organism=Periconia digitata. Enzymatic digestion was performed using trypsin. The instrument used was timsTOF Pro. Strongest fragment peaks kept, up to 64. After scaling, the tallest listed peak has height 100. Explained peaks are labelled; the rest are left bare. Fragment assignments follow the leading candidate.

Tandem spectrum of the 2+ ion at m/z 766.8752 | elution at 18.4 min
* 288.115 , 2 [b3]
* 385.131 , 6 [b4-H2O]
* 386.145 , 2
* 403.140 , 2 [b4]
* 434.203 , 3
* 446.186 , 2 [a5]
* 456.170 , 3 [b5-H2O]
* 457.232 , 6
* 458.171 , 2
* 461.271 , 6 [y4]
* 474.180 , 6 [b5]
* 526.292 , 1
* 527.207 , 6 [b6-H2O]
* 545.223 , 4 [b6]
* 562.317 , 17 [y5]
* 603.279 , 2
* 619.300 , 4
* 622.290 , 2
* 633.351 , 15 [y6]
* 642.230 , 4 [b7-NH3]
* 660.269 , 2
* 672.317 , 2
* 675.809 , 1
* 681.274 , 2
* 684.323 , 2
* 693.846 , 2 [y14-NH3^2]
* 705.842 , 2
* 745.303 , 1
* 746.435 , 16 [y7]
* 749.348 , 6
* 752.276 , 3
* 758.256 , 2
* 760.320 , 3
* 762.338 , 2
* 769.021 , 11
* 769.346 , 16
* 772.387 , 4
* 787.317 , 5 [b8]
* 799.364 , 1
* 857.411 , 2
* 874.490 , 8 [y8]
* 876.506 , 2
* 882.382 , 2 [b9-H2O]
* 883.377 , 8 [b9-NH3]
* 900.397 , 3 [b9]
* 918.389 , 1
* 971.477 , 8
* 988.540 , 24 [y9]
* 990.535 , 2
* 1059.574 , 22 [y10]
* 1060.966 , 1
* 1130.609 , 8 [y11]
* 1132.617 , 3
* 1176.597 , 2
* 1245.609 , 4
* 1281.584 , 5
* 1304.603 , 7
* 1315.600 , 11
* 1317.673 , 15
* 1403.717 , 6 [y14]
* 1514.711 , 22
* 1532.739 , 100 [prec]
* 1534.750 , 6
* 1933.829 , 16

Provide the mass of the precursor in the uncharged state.
The calculation (m/z − 1.00728) × 2 returns 1531.736 Da.

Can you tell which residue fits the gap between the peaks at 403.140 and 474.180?
The observed gap, 71.040, agrees with the residue mass of alanine (A), 71.037.

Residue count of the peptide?
Residue count: 15.

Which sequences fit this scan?
ESADAANQLATSNLK - 0.99